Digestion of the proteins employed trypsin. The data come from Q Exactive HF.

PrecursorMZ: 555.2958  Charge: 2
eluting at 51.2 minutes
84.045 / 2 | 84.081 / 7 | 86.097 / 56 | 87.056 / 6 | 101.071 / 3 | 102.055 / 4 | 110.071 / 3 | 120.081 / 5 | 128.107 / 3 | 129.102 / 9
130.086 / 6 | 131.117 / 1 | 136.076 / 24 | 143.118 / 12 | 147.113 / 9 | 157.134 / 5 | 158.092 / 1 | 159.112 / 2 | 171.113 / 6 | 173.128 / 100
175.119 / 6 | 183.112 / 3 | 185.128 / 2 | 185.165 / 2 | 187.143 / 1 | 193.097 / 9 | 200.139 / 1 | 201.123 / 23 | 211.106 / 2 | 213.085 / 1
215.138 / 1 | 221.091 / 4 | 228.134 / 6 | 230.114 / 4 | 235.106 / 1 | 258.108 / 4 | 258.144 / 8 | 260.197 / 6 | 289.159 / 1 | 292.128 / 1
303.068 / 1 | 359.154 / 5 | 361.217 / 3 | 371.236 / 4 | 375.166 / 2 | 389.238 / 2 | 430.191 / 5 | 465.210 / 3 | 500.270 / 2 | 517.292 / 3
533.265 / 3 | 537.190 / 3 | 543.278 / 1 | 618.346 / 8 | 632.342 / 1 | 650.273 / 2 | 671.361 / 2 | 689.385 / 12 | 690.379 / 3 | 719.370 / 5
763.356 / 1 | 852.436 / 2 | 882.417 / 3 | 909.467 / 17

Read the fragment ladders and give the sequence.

Converting the precursor at m/z 555.2958 (2+) to neutral mass gives 1108.577 Da.

Reading from the C-terminal end, the y series starts at water plus a proton (19.018):
y1 147.113: +128.095 = K
y2 260.197: +113.084 = L/I
y3 389.238: +129.041 = E
y4 517.292: +128.054 = Q
y5 618.346: +101.054 = T
y6 689.385: +71.039 = A
y7 852.436: +163.051 = Y
y8 909.467: +57.031 = G
Delta mass, final y ion to intact peptide (MH+): 200.12 = a gap, perhaps L/I + S, or T + V

b ions, from the N-terminus, starting at a proton (1.007):
b2 201.123: +200.116 = a gap, perhaps L/I + S, or T + V
b3 258.144: +57.021 = G

Sequence with mass gaps: (200.116 Da)GYATQELK. Read L as L or I.

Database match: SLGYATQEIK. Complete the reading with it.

SL weighs 200.116, for the gap of 200.116.
The peptide's calculated mass is 1108.576 Da.

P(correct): 0.99
Peak identities: imm(E-H2O) at 84.045, imm(K-NH3) at 84.081, imm(L/I) at 86.097, imm(Q) at 101.071, imm(E) at 102.055, y1-H2O at 129.102, y1-NH3 at 130.086, imm(Y) at 136.076, internal LG-CO at 143.118, y1 at 147.113, internal LG at 171.113, a2 at 173.128, b2-H2O at 183.112, internal GY-CO at 193.097, b2 at 201.123, internal GY at 221.091, internal TQ at 230.114, internal YA at 235.106, internal QE at 258.108, b3 at 258.144, y2 at 260.197, internal GYA at 292.128, internal TQE at 359.154, y3 at 389.238, internal ATQE at 430.191, y4-NH3 at 500.270, y4 at 517.292, y5 at 618.346, y6 at 689.385, y6 13C at 690.379, y7 at 852.436, y8 at 909.467